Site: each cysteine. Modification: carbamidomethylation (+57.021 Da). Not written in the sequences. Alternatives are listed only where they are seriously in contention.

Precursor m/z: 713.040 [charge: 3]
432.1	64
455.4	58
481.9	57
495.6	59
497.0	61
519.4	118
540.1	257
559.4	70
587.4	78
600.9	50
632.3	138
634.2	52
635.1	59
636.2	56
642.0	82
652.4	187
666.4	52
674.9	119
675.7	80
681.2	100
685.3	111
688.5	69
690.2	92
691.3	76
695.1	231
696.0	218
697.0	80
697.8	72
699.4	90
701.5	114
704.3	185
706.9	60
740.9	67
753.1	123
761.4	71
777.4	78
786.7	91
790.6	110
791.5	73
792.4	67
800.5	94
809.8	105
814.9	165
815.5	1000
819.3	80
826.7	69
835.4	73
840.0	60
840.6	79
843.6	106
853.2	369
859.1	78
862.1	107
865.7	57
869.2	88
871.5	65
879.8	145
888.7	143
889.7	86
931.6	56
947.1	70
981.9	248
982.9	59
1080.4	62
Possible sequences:
1. THLQDATPLTLGQEISAWR - confident, 98%
Elemental formula: C94H149N27O30; Theoretical neutral mass: 2136.0964 Da; Backbone bonds with an ion: 7 of 18; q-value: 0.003; From protein: Fumarate hydratase class II (fumC, A0A2T5I976); Species: Trichococcus patagoniensis; Neutral mass: 2136.098 Da; Order not shown by the fragments: T1-A6, T7-T10, L11-Q13, A17-W18
Fragment matches:
853.2  b16^2+
540.1  b10^2+
981.9  b18^2+
632.3  y5
519.4  y4
809.8  b15^2+
761.4  y6
871.5  y7-H2O
666.4  b6

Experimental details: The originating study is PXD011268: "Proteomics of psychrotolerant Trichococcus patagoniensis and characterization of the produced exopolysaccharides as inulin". The analysed material came from Trichococcus patagoniensis. Sample conditions: strain: DSM 18806T; material: cells; treatment: growth at 0 °C; extract: French press lysate, in-gel tryptic digest; fraction: gel slice b. The digest was prepared with trypsin. Instrument and fragmentation method: LTQ Orbitrap, CID. Low-resolution MS/MS; allow 0.5 m/z on fragment masses.